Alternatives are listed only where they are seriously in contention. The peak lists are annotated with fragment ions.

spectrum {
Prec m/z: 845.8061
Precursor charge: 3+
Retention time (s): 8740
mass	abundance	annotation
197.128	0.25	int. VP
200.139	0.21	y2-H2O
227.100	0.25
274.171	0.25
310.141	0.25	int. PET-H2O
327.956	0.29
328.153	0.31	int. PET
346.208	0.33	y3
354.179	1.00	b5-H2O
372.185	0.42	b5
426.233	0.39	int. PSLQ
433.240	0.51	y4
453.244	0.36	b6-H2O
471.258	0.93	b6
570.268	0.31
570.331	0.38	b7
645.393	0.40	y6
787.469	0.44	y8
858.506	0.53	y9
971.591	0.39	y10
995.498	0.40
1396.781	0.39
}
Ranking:
1. AGATAVVPETLEPSLQLAAAVLSQAK | 0.90
Modifications: none
Mass error: +0.4 ppm
Share of listed intensity explained: 79%
Cleavages seen: 9 of 25
Neutral mass: 2534.396 Da

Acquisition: Taxonomy: Glycine max. Recorded for this sample: material: leaf; setting: growth chamber, vermiculite; time: 28 days after planting. Enzyme used for proteolysis: trypsin. MS used: Q Exactive HF.